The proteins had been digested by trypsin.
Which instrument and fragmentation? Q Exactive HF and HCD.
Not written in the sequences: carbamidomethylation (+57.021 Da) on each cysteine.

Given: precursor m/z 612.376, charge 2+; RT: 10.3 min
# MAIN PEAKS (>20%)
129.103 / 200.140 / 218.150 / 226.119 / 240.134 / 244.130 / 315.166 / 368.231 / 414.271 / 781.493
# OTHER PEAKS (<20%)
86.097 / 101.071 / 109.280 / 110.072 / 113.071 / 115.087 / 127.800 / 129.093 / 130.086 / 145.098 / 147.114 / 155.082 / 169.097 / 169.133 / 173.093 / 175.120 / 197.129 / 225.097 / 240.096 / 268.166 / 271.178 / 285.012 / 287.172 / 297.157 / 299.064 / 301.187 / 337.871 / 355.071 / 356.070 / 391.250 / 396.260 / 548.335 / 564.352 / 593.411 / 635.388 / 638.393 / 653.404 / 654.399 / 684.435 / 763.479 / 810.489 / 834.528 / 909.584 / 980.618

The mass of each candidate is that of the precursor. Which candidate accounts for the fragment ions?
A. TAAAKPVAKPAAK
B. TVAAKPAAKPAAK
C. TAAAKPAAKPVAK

C; TAAAKPAAKPVAK. How many b and y ions match? 10 for A, 2 for B and 12 for C.

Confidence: very strong
Fragment annotation: 781.493 y8, 129.103 y1-H2O, 244.130 b3, 414.271 y4, 200.140 y2-H2O, 226.119 b3-H2O, 240.134 PAA internal, 315.166 b4, 368.231 AAKP internal, 218.150 y2, 173.093 b2, 909.584 y9, 287.172 a4, 271.178 AAK internal, 145.098 a2, 396.260 y4-H2O, 268.166 PVA internal, 197.129 PV internal, 155.082 b2-H2O, 169.133 PV-CO internal, 810.489 b9, 564.352 PAAKPV internal, 684.435 y7, 297.157 b4-H2O, 130.086 y1-NH3, 147.114 y1, 980.618 y10, 169.097 PA internal, 391.250 y8++